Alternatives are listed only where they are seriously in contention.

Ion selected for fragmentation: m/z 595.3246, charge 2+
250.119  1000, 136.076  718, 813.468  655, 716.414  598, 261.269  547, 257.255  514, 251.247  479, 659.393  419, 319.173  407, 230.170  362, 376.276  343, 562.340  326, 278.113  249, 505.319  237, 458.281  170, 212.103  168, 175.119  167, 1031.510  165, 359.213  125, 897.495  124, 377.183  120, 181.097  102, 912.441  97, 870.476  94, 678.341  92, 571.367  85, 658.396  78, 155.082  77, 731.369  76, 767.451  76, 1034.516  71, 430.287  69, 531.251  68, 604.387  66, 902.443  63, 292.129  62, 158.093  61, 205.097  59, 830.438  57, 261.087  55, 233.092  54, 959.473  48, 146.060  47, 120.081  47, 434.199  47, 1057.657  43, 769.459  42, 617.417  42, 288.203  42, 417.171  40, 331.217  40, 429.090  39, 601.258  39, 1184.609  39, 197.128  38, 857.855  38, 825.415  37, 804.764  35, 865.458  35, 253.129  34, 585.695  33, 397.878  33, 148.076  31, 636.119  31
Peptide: NYVPGPGEK[+229.1629] (99%)
Mods: a TMT 6/10/11-plex tag on K9
Mass error: +0.4 ppm
Bonds covered: 7 of 8
Protein: High mobility group protein B1 (MGAL_10B077304, A0A8B6H1K1)
Organism: Mytilus galloprovincialis
Precursor neutral mass: 1188.635 Da
Stretches of unproven order: N1-Y2
Ions assigned: Y immonium 136.076 | internal PG 155.082 | internal VP 197.128 | internal GPG 212.103 | intact tag 230.170 | a2 250.119 | b2-NH3 261.087 | b2 278.113 | y1 376.276 | b3 377.183 | y2 505.319 | b5 531.251 | y3 562.340 | y4 659.393 | y5 716.414 | y6 813.468

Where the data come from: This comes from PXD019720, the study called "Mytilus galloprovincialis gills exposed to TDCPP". Species: Mytilus galloprovincialis. Conditions of this sample: run type: fraction series; material: gills; mixed conditions: control, solvent control (acetone) and TDCPP 10 µg/L at 7 and 28 days; extract: high pH reversed-phase peptide fraction; fraction: fraction 1. Proteins were cut into peptides with trypsin. The mass spectrometer was LTQ Orbitrap Elite.